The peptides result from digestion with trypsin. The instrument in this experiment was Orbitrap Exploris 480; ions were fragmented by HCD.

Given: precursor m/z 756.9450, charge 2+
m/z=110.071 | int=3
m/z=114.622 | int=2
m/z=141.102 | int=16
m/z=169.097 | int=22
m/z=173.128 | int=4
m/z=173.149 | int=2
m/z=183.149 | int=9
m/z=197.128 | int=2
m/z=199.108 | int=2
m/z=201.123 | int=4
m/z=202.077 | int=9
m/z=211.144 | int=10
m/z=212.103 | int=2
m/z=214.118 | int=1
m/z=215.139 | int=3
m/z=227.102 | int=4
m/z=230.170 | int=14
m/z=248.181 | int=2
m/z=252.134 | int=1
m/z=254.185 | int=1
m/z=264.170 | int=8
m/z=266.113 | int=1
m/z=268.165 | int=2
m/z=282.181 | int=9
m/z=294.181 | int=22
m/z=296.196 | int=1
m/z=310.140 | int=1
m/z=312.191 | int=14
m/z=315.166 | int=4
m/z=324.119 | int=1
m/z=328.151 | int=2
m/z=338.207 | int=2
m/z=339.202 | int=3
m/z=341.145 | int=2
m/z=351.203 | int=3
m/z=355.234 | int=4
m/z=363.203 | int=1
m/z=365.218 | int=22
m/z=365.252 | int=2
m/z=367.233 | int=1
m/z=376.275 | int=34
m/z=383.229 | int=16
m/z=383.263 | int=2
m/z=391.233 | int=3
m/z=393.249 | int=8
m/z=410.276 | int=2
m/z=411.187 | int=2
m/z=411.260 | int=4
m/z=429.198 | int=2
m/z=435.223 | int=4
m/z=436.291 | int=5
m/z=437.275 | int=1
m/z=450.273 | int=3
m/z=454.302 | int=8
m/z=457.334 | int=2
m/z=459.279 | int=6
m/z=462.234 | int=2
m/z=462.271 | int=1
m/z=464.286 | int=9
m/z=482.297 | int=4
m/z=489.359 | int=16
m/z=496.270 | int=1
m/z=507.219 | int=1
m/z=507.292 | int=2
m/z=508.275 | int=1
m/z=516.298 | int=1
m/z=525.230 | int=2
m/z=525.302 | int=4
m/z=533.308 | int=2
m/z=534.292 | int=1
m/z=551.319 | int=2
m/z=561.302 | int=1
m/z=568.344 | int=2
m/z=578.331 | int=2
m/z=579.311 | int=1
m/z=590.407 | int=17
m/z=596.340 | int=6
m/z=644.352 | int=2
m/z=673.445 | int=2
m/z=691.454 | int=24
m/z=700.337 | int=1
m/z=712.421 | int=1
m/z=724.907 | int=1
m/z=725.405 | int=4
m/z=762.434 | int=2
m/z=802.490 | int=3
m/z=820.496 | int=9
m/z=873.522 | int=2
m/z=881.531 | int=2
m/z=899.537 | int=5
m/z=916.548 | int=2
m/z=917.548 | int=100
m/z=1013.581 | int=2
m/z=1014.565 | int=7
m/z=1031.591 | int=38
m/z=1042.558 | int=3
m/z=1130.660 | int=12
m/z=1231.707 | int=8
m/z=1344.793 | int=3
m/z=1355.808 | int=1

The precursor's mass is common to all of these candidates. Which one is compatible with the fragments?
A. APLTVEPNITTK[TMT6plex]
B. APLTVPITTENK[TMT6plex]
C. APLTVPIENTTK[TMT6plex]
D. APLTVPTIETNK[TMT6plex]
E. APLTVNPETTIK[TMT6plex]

E (APLTVNPETTIK[TMT6plex]). Ion matches (b and y): 11 for A, 10 for B, 10 for C, 10 for D and 17 for E.

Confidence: 0.99
Interpreted peaks: a(2) = 141.102; b(2) = 169.097; internal TV-28 = 173.128; internal PL-28 = 183.149; internal LT-18 = 197.128; internal PE-28 = 199.108; internal TV = 201.123; internal PL = 211.144; internal NP = 212.103; internal VN = 214.118; internal LT = 215.139; internal PE = 227.102; cleaved tag = 230.170; a(3) = 254.185; b(3)-18 = 264.170; b(3) = 282.181; internal PLT-18 = 294.181; internal PET-18 = 310.140; internal PLT = 312.191; internal TVN = 315.166; internal PET = 328.151; internal NPE = 341.145; a(4) = 355.234; b(4)-18 = 365.218; y(1) = 376.275; b(4) = 383.229; internal PLTV = 411.260; internal PETT = 429.198; y(6)-18^2 = 450.273; a(5) = 454.302; y(6)^2 = 459.279; b(5)-18 = 464.286; b(5) = 482.297; y(2) = 489.359; y(7)-18^2 = 507.292; y(7)^2 = 516.298; internal PLTVN = 525.302; a(6) = 568.344; b(6)-18 = 578.331; b(6)-17 = 579.311; y(3) = 590.407; b(6) = 596.340; y(4)-18 = 673.445; y(4) = 691.454; y(11)-18^2 = 712.421; y(5)-18 = 802.490; y(5) = 820.496; y(6)-18 = 899.537; y(6) = 917.548; y(7)-18 = 1013.581; y(7)-17 = 1014.565; y(7) = 1031.591; y(8) = 1130.660; y(9) = 1231.707; y(10) = 1344.793